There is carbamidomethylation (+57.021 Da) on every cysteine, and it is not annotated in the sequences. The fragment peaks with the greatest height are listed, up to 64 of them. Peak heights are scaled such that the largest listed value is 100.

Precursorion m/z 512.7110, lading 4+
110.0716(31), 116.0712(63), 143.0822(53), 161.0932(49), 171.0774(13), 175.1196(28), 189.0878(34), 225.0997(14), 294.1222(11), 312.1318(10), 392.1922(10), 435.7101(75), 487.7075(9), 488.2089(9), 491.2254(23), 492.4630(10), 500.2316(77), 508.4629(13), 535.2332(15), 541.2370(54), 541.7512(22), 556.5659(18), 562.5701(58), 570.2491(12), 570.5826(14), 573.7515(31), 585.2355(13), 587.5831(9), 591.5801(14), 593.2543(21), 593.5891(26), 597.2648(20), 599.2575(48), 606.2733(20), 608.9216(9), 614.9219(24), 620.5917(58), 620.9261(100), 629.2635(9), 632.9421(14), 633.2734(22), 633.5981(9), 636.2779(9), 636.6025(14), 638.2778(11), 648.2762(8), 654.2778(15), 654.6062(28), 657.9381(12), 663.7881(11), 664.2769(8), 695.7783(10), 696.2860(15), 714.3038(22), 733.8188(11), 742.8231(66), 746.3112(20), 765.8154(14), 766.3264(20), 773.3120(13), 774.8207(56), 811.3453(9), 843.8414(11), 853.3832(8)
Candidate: STSSHGTDEM(ox)ESSSYRDR
Conf.: almost certain
Modified residues: oxidation on M10 | Formula: C78H122N26O37S | Precursor error: -1.8 ppm | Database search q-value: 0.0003 | Neutral mass: 2046.815 Da
Explained peaks: 175.12: y1 +R, 392.19: y6^2+, 435.71: y7^2+ +S, 500.23: y8^2+ +E, 573.75: y9^2+ +M(ox), 638.28: y10^2+ +E, 695.78: y11^2+ +D, 746.31: y12^2+ +T, 774.82: y13^2+ +G, 562.57: y14^3+ +H, 591.58: y15^3+ +S, 620.59: y16^3+ +S, 654.28: y17^3+ +T, 189.09: b2 +ST, 773.31: b8, 853.38: y7-NH3, 491.23: y8-H2O^2+, 541.75: y9-CH4SO^2+, 606.27: y10-CH4SO^2+, 629.26: y10-H2O^2+, 663.79: y11-CH4SO^2+, 742.82: y13-CH4SO^2+, 765.82: y13-H2O^2+, 171.08: b2-H2O, 161.09: a2, 508.46: prec-NH3^4+, 225.10: int. SH, 294.12: int. SSH-H2O, 312.13: int. SSH, 110.07: imm. H, 620.93: y16^3+ isotope, 654.61: y17^3+ isotope, 696.29: y11^2+ isotope

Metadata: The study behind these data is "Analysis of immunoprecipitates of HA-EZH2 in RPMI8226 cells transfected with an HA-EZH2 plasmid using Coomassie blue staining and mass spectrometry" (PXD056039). Sample: Homo sapiens. Recorded for this sample: strain: RPMI8226; material: myeloma cell line immunoprecipitate; genotype: transfected with HA-EZH2 plasmid; treatment: anti-HA immunoprecipitation (bait HA-EZH2); extract: anti-HA immunoprecipitate, SDS-PAGE gel band, trypsin digest. The digesting enzyme was trypsin. The fragmentation method was HCD, and the measurements were made on LTQ Orbitrap.